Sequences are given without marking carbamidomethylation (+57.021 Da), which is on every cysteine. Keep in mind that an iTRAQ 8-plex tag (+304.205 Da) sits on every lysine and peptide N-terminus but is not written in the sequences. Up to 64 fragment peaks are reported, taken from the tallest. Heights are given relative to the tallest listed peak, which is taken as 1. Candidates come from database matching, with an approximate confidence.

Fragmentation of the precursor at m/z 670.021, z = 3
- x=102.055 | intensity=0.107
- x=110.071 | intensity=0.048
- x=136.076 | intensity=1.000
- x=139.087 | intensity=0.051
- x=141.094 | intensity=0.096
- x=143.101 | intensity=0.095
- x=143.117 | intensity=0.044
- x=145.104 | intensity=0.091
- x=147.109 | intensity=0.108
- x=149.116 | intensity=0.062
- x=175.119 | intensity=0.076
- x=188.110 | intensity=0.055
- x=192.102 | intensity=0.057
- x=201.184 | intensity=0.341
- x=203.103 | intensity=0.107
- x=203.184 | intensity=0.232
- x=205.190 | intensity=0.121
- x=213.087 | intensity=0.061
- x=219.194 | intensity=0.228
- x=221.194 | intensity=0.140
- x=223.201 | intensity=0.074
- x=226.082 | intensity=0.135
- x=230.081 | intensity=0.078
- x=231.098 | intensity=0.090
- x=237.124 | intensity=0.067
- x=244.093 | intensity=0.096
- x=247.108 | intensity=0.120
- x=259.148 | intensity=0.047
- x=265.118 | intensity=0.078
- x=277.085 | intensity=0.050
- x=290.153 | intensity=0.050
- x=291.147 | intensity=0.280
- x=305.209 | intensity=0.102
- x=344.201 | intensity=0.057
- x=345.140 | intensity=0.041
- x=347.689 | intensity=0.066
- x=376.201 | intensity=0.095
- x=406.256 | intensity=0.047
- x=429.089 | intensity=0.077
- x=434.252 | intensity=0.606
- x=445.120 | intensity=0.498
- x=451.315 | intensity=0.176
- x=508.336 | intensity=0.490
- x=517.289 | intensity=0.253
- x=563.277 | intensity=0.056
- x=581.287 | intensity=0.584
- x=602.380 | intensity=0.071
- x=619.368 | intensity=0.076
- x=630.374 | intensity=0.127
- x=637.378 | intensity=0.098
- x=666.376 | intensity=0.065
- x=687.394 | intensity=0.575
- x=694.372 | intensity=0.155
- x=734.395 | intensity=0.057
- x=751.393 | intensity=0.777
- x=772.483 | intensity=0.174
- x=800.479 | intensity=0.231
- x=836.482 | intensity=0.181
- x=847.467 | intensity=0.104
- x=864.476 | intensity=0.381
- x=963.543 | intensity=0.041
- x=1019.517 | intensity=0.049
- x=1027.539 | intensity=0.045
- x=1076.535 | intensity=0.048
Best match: EM[Oxidation]LGLYTENEGK
How sure: confident, 99%
Modified residues: oxidation on M2; Molecular formula: C73[13C]14H142N20[15N]2O29S; Calculated monoisotopic mass: 2007.0444 Da; Intensity explained: 66%; Cleavages seen: 9 of 11; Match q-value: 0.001
Peaks accounted for:
mz,ion
451.315,y1
508.336,y2
637.378,y3
434.252,b1
581.287,b2
694.372,b3
751.393,b4
864.476,b5
1027.539,b6
619.368,y3-H2O
734.395,y4-NH3
517.289,b2-CH4SO
563.277,b2-H2O
630.374,b3-CH4SO
687.394,b4-CH4SO
800.479,b5-CH4SO
963.543,b6-CH4SO
406.256,a1
666.376,a3
836.482,a5
203.103,internal TE-CO
213.087,internal TE-H2O
226.082,internal EN-H2O
231.098,internal TE
237.124,internal YT-CO
244.093,internal EN
247.108,internal YT-H2O
265.118,internal YT
345.140,internal TEN
102.055,imm(E)
136.076,imm(Y)
305.209,whole tag

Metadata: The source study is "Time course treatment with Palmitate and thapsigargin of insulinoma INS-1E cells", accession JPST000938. Sampled organism(s): Rattus rattus. Sample conditions: material: INS-1E insulinoma cells; strain: INS-1E. Peptides were generated by digestion with trypsin. The fragmentation method was HCD, and the measurements were made on LTQ Orbitrap Velos.